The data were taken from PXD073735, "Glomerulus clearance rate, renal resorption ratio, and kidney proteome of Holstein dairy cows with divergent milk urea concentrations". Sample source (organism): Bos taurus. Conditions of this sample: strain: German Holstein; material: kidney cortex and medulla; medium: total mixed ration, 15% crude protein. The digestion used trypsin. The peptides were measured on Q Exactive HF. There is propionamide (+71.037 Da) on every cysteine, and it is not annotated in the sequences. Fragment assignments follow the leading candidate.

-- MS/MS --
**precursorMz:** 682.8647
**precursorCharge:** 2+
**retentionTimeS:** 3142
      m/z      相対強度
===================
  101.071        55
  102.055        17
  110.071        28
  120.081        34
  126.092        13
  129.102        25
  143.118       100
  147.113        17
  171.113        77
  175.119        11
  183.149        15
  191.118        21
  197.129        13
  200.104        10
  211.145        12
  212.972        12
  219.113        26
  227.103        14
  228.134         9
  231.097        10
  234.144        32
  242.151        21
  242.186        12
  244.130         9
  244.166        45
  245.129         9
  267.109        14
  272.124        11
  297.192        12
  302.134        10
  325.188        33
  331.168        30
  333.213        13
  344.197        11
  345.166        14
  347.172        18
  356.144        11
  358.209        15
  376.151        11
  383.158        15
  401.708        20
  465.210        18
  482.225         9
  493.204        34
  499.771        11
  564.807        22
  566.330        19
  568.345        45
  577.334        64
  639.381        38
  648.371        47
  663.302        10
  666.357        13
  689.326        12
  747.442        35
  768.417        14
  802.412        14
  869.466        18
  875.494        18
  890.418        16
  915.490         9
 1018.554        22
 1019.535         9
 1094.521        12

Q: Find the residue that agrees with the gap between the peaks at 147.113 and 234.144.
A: The two peaks differ by 87.031; this matches serine (S), residue mass 87.032.

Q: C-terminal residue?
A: Lysine, i.e. K.

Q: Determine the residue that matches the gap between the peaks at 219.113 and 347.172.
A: The step is 128.059; glutamine (Q) has residue mass 128.059 and matches it.

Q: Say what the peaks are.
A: {"y1": 147.113, "y2": 234.144, "y3": 333.213, "y5": 577.334, "y6": 648.371, "y7": 747.442, "y8": 875.494, "y9": 1018.554, "b2": 219.113, "b3": 347.172, "y1-H2O": 129.102, "y10-H2O(2+)": 564.807, "a2": 191.118, "PFV internal": 344.197, "immonium Q": 101.071, "immonium F": 120.081}

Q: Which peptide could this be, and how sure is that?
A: FAQE[Methyl]QVAPFVSK (confidence 90%)

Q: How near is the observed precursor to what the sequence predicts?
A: The m/z should be 682.8641 in theory, so the error is +0.9 ppm.

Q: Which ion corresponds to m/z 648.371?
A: The signal at m/z 648.371 is annotated y6: the last 6 residues (APFVSK), charge 1+.

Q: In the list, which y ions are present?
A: y1, y2, y3, y5, y6, y7, y8 and y9.

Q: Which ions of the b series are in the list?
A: b2 and b3.